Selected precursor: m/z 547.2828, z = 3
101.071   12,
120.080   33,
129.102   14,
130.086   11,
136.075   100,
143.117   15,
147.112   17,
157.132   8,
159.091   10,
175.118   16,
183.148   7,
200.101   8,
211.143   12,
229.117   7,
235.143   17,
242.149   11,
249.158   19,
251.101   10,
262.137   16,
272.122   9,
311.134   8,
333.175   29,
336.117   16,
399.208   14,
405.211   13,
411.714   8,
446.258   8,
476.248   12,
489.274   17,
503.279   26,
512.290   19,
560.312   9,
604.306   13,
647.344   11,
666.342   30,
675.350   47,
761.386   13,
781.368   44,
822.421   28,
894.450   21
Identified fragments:
147.112  y1 +K
262.137  y2 +D
333.175  y3 +A
446.258  y4 +I
503.279  y5 +G
666.342  y6 +Y
781.368  y7 +D
894.450  y8 +I
405.211  b3 +YLQ
476.248  b4 +A
604.306  b5 +Q
129.102  y1-H2O
130.086  y1-NH3
249.158  a2
200.101  internal QA
229.117  internal ID
242.149  internal LQ
336.117  internal DYG
101.071  Q immonium
136.075  Y immonium
Peptide call: YLQAQAAIDYGIADK
Assignment confidence: almost certain, 99%
Next best: none in contention
Matched intensity: 58%
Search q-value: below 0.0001
Measured neutral mass: 1638.827 Da
Order taken from the database: Y1-Q3
Probable second peptide in the scan: VYILTQYNSASLNR (3+), giving y1 175.118, y4 489.274, y5 560.312, y6 647.344, y7 761.386

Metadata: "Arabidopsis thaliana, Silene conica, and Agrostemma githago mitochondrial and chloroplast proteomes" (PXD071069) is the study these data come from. Recorded for this sample: organism: Arabidopsis thaliana; strain: Col-0; material: purified chloroplasts from rosette leaves; time: about 9 weeks after sowing; medium: potting mix, short day (10 h light); extract: PreOmics iST lysis, S-trap tryptic digest. The proteins were cleaved with trypsin. Tandem mass spectra were obtained on Q Exactive HF by means of HCD fragmentation.